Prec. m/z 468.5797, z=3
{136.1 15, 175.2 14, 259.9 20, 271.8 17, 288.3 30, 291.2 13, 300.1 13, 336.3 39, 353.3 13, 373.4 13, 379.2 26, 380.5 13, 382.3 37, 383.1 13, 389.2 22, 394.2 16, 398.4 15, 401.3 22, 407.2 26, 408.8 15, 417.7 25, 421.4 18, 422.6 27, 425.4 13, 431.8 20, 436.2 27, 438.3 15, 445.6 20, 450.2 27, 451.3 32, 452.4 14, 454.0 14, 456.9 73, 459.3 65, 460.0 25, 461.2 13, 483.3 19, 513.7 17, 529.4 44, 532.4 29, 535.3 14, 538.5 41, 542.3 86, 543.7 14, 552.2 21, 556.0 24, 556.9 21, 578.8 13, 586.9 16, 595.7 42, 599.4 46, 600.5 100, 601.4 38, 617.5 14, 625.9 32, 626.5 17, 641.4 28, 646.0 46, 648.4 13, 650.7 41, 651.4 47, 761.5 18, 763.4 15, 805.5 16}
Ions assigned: 379.2 is y3 +MTK; 542.3 is y4 +Y; 641.4 is y5 +V; 438.3 is y7^2+ +FS; 595.7 is y9^2+ +K[Carbamidomethyl]E; 646.0 is y10^2+ +T; 529.4 is b4; 763.4 is b6 +FS; 382.3 is b6^2+; 431.8 is b7^2+ +V; 578.8 is b9^2+ +YM; 136.1 is imm. Y
Proposed sequence: LTK[Carbamidomethyl]EFSVYMTK
Chance of being right: 0.45
Other contenders: LTKE[Carbamidomethyl]FSVYMTK (confidence 0.25)
Positional isomers that this scan does not fully resolve.

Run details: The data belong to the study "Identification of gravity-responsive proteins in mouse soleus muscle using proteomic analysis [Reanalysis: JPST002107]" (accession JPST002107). The sample is from Mus musculus. Recorded for this sample: strain: C57BL/6J; material: soleus muscle; treatment: hypergravity. Protein digestion was performed with trypsin. The experiment used LTQ Orbitrap Elite as its mass spectrometer. Expect fragment mass errors of up to 0.5 m/z.